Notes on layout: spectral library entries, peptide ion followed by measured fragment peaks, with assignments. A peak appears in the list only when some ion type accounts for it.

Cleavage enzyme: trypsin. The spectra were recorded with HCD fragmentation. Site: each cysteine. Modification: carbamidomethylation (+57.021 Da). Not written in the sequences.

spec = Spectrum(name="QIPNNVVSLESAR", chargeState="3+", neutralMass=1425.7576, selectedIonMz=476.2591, x=np.array([158.093,173.129,175.119,184.108,187.108,201.123,212.103,214.155,224.139,229.129,242.150,246.156,316.161,326.146,330.167,333.188,425.214,435.233,444.222,453.249,462.231,539.295,549.278,550.266,567.289,575.315,644.337,648.349,649.332,662.347,666.356,743.408,761.415]), abundance=np.array([0.054,0.121,0.127,0.026,0.023,0.066,0.129,0.135,0.042,0.035,0.052,0.026,0.053,0.508,0.028,0.194,0.188,0.051,0.040,0.050,0.305,0.027,0.145,0.139,0.300,0.180,0.046,0.058,0.105,1.000,0.089,0.033,0.543]), assignment=["y_1-17","int. SL-28","y_1","int. PN-28","int. VS","int. SL","int. PN","a_2","b_2-18","y_2-17","b_2","y_2","y_3-17","int. PNN","int. SLE","y_3","int. PNNV","b_4-18","y_4-18","b_4","y_4","a_5","b_5-18","b_5-17","b_5","y_5","y_6-18","b_6-18","b_6-17","y_6","b_6","y_7-18","y_7"])
Confidence: 0.99

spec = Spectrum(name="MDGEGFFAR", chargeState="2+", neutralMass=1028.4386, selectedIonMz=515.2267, x=np.array([145.060,158.092,159.076,173.055,175.119,187.071,191.118,205.097,219.079,219.113,229.129,244.091,246.156,247.074,302.097,304.095,352.167,359.119,376.199,393.223,540.294,597.313,726.358,765.370,766.354,783.377,880.393,898.404]), abundance=np.array([0.015,0.023,0.024,0.024,0.179,0.068,0.025,0.023,0.245,0.049,0.026,0.025,0.071,0.254,0.023,0.157,0.030,0.019,0.100,0.182,0.110,0.830,0.123,0.025,0.057,1.000,0.078,0.765]), assignment=["int. DG-28","y_1-17","int. GE-28","int. DG","y_1","int. GE","int. FA-28","int. GF","a_2","int. FA","y_2-17","int. GEG","y_2","b_2","int. DGE","b_3","int. GFF","int. DGEG","y_3-17","y_3","y_4","y_5","y_6","y_7-18","y_7-17","y_7","y_8-18","y_8"])
Confidence: 0.99